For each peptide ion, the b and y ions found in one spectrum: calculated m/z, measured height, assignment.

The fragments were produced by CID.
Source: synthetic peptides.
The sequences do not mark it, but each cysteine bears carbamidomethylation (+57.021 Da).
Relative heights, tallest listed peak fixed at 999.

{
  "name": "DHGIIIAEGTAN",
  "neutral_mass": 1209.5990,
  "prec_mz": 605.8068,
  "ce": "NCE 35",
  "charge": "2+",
  "mass": [204.098,310.115,362.167,423.199,453.738,491.210,504.261,536.283,539.780,548.293,562.247,649.367,675.331,720.404,788.415,849.446,906.468,1007.516,1078.553],
  "I": [38,58,192,135,38,384,250,346,999,269,884,711,250,461,135,653,77,211,384],
  "ion": ["y2","b3","y4","b4","b9^2","y5","b10^2","b5","b11^2","y11^2","y6","b6","y7","b7","y8","b8","b9","b10","b11"]
}

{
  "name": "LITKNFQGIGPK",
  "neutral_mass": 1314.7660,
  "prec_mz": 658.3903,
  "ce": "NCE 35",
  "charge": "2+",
  "mass": [227.175,244.166,300.179,301.187,328.223,359.218,373.713,414.271,430.735,456.318,471.293,494.782,508.300,536.811,545.306,570.361,585.338,599.351,601.848,717.429,746.420,845.488,860.462,902.509,988.557,1015.594,1072.615,1089.605,1169.668],
  "I": [88,105,18,158,53,18,18,140,35,53,175,158,53,140,999,88,245,193,280,88,315,123,859,53,123,88,140,315,105],
  "ion": ["b2","y2","y6^2","y3","b3","b6^2","y7^2","y4","y8^2","b4","y5","y9^2","b9^2","b10^2","y10^2","b5","b11^2","y6","y11^2","b6","y7","b7","y8","b8","y9","b9","b10","y10","b11"]
}

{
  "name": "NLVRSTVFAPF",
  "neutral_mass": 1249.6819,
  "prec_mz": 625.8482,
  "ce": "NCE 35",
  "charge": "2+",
  "mass": [228.134,263.139,327.203,334.176,481.245,483.304,494.782,512.285,543.309,568.827,570.336,580.313,671.383,768.393,770.452,917.520,924.494,988.557,1023.562],
  "I": [10,549,20,110,90,30,50,50,60,10,30,50,30,10,200,230,40,999,40],
  "ion": ["b2","y2","b3","y3","y4","b4","b9^2","y9^2","b10^2","y10^2","b5","y5","b6","y7","b7","b8","y8","b9","y9"]
}

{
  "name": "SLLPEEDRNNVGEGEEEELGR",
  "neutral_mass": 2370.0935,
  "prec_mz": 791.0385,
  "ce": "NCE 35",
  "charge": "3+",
  "mass": [314.207,474.267,552.744,603.310,634.318,727.350,732.352,755.860,820.382,851.885,861.395,884.903,916.406,918.416,949.424,980.928,1013.945,1029.454,1047.459,1070.487,1085.996,1104.480,1267.628],
  "I": [50,10,20,20,70,50,30,10,20,10,10,20,20,60,10,20,20,999,10,20,120,100,10],
  "ion": ["b3","y4","y10^2","y5","b11^2","b13^2","y6","b14^2","b15^2","y15^2","y7","b16^2","y16^2","y8","b17^2","y17^2","b18^2","y18^2","y9","b19^2","y19^2","y10","b11"]
}

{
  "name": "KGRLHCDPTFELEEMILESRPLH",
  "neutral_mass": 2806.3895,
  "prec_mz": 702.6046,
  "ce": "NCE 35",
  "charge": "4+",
  "mass": [296.688,305.177,366.214,369.698,376.703,426.240,434.216,455.309,482.782,522.315,528.593,533.267,548.303,571.607,592.368,606.801,609.347,612.824,615.287,647.664,652.982,671.322,677.345,686.007,690.676,727.864,733.887,738.389,739.350,762.701,785.037,792.385,798.409,814.735,847.086,851.473,856.907,867.425,871.943,874.765,884.781,893.772,922.467,964.557,970.993,978.969,1028.506,1035.511,1095.598,1100.032,1221.599,1224.641],
  "I": [20,20,70,10,30,160,579,10,40,60,20,40,30,50,50,20,210,30,60,360,50,130,40,20,50,100,90,290,180,10,40,130,50,250,40,320,390,180,100,10,260,150,519,100,999,360,40,60,20,60,10,10],
  "ion": ["b5^2","y5^2","y3","y6^2","b6^2","y7^2","b7^2","b4","y8^2","y4","b13^3","b9^2","y9^2","b14^3","b5","b10^2","y5","y10^2","b15^3","y16^3","b16^3","b11^2","y11^2","y17^3","b17^3","b12^2","y12^2","y6","y18^3","b19^3","y19^3","b13^2","y13^2","b20^3","b21^3","y7","b14^2","b7","y14^2","y21^3","b22^3","y22^3","y15^2","y8","y16^2","b16^2","y17^2","b17^2","y9","b18^2","b20^2","y10"]
}

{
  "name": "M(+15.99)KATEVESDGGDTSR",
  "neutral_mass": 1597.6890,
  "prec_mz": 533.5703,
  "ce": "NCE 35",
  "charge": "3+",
  "mass": [175.119,262.151,276.138,296.638,338.670,347.175,354.151,363.199,397.667,403.192,446.708,448.222,462.189,478.226,504.221,511.723,561.243,576.244,577.265,592.269,618.756,626.768,662.287,669.280,676.333,707.295,712.796,726.334,794.328,805.376,892.408,923.370],
  "I": [34,79,23,23,159,23,68,318,511,590,477,68,136,193,999,102,170,23,227,976,102,11,23,125,386,375,34,34,409,409,45,57],
  "ion": ["y1","y2","b2","y6^2","b6^2","b3","y7^2","y3","y8^2","b7^2","b8^2","b4","y9^2","y4","b9^2","y10^2","b11^2","y11^2","b5","y6","b12^2","y12^2","y13^2","b13^2","b6","y7","b14^2","y14^2","y8","b7","b8","y9"]
}

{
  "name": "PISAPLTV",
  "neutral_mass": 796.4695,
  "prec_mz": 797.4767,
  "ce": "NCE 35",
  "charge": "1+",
  "mass": [298.176,369.213,429.271,466.266,500.308,579.350,587.340,680.398,700.424],
  "I": [30,170,999,40,180,140,100,390,10],
  "ion": ["b3","b4","y4","b5","y5","b6","y6","b7","y7"]
}

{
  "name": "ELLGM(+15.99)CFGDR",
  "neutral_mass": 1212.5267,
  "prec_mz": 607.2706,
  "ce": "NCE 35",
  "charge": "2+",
  "mass": [175.119,243.134,290.146,347.167,356.218,401.155,429.665,486.207,494.236,542.749,560.275,654.266,720.305,801.302,858.323,867.374,924.395,971.407,1039.422],
  "I": [30,80,40,260,30,20,200,999,250,310,50,480,20,140,689,50,10,160,30],
  "ion": ["y1","b2","y2","y3","b3","y6^2","y7^2","y8^2","y4","y9^2","b5","y5","b6","y6","y7","b7","b8","y8","b9"]
}

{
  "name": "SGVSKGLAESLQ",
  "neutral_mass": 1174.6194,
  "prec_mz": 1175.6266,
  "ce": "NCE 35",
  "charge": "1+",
  "mass": [459.256,516.278,629.362,700.399,717.378,829.441,845.473,916.473,932.505,1029.557,1031.573],
  "I": [20,30,150,150,60,360,130,190,180,999,60],
  "ion": ["b5","b6","b7","b8","y7","b9","y8","b10","y9","b11","y10"]
}

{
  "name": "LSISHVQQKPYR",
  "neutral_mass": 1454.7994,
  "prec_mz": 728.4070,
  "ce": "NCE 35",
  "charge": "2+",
  "mass": [338.182,383.216,401.239,435.235,459.761,511.293,528.291,538.298,563.330,571.807,628.349,637.367,641.351,671.865,691.389,765.425,819.447,893.484,918.516,1021.579,1055.574,1118.632,1142.607,1255.691,1281.695],
  "I": [44,11,22,688,33,33,466,133,377,677,422,400,11,300,400,133,999,244,744,366,289,11,233,22,67],
  "ion": ["y2","b7^2","b4","y3","y7^2","b9^2","y8^2","b5","y4","y9^2","y10^2","b6","b11^2","y11^2","y5","b7","y6","b8","y7","b9","y8","b10","y9","y10","b11"]
}

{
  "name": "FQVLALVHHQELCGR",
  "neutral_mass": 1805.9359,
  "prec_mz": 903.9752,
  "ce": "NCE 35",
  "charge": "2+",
  "mass": [276.134,375.203,392.171,488.287,505.255,518.741,559.324,568.275,587.330,624.817,634.298,651.851,660.336,672.408,708.393,716.878,762.356,766.412,771.476,788.409,816.919,830.441,899.415,908.535,1036.474,1045.594,1135.542,1173.653,1248.627,1302.695,1319.664,1415.779,1432.748,1531.816,1575.810,1632.832],
  "I": [60,70,30,30,110,40,90,20,20,70,110,10,100,110,20,210,220,220,100,10,10,30,180,40,999,120,450,70,260,90,170,50,70,40,10,20],
  "ion": ["b2","b3","y3","b4","y4","y8^2","b5","y9^2","b10^2","y10^2","y5","b11^2","y11^2","b6","b12^2","y12^2","y6","y13^2","b7","b13^2","b14^2","y14^2","y7","b8","y8","b9","y9","b10","y10","b11","y11","b12","y12","y13","b13","b14"]
}

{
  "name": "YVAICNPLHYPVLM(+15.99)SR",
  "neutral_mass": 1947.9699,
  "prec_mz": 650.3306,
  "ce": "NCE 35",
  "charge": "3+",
  "mass": [263.139,334.176,614.829,616.300,671.850,718.392,751.866,808.408,844.420,893.461],
  "I": [50,20,10,10,20,20,160,130,999,20],
  "ion": ["b2","b3","y10^2","b10^2","y11^2","y6","y12^2","y13^2","b14^2","y15^2"]
}

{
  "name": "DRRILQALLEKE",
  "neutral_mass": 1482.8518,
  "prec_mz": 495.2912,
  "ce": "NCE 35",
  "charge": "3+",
  "mass": [148.060,259.645,276.155,405.198,427.254,483.796,518.282,540.338,541.320,604.859,668.907],
  "I": [30,10,40,10,30,130,20,180,120,999,250],
  "ion": ["y1","y4^2","y2","y3","b7^2","b8^2","y4","b9^2","b4","b10^2","b11^2"]
}